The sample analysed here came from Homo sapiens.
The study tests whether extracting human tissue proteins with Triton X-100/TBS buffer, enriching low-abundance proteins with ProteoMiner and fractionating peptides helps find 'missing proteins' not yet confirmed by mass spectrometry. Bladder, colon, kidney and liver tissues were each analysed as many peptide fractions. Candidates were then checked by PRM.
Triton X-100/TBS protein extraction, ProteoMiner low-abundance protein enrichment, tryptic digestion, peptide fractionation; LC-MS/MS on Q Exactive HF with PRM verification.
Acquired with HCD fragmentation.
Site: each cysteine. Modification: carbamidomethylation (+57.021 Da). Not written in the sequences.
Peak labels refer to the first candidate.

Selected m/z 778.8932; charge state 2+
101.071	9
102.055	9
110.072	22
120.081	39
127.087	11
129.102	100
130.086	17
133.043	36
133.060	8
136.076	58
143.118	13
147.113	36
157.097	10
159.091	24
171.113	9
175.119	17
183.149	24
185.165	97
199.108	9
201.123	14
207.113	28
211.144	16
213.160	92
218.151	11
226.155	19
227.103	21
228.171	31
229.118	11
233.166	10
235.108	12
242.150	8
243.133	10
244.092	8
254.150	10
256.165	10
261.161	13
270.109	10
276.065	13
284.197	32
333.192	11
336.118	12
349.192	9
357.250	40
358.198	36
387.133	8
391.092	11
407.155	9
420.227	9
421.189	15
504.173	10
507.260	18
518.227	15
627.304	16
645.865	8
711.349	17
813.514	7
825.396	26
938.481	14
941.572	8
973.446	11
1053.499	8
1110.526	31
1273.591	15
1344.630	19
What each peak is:
y1: 147.113
y2: 218.151
y3: 349.192
y4: 420.227
y5: 507.260
y7: 711.349
y8: 825.396
y9: 938.481
y10: 1053.499
y11: 1110.526
y12: 1273.591
y13: 1344.630
b2: 213.160
b3: 284.197
y1-H2O: 129.102
y1-NH3: 130.086
y2-NH3: 201.123
a2: 185.165
int VA-CO: 143.118
int VA: 171.113
int AY-CO: 207.113
int DI: 229.118
int AY: 235.108
int YGD: 336.118
int AYGD: 407.155
imm. F: 120.081
imm. Y: 136.076
What it could be:
  LVAYGDINGFSAMAK [firm, 99%]
Modified residues: none
Elemental formula: C70H109N17O21S
Calculated monoisotopic mass: 1555.7705 Da
Mass error: +0.9 ppm
Share of listed intensity explained: 58%
Stretches of unproven order: L1-V2, G9-F10